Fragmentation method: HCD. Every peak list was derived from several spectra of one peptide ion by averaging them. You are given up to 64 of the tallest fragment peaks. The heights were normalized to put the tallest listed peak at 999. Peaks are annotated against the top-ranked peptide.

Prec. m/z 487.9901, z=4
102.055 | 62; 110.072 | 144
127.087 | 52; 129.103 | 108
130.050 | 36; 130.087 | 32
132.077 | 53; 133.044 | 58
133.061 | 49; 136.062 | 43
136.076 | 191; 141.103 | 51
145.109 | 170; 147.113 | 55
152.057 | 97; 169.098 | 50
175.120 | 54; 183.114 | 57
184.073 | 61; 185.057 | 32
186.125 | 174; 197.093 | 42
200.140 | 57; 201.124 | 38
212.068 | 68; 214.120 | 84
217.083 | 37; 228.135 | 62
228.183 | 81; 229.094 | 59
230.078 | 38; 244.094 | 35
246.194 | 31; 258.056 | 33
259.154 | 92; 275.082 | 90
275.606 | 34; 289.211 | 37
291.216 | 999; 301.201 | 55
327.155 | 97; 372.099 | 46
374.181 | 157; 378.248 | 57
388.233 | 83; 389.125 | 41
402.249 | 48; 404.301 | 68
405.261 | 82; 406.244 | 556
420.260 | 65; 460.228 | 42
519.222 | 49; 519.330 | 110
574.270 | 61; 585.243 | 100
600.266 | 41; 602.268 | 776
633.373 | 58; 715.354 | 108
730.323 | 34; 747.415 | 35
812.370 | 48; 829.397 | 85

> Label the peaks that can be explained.
133.044: C(cam) immonium
145.109: tag ion
186.125: internal NV-CO
200.140: internal NI-CO
214.120: internal NV
228.135: internal NI
229.094: internal NN
230.078: internal DN
259.154: b(1)
275.082: internal NC(cam)
291.216: y(1)
374.181: b(2)
388.233: y(2)-H2O
389.125: internal NC(cam)N
406.244: y(2)
460.228: a(3)
519.330: y(3)
574.270: a(4)
585.243: b(4)-NH3
602.268: b(4)
633.373: y(4)
715.354: b(5)
747.415: y(5)
812.370: b(6)-NH3
829.397: b(6)

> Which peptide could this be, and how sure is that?
(itraq4)-NDNNINVNC(cam)NNIDK(itraq4)
Confidence in the match: 0.99

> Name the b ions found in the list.
b1, b2, b4, b5 and b6.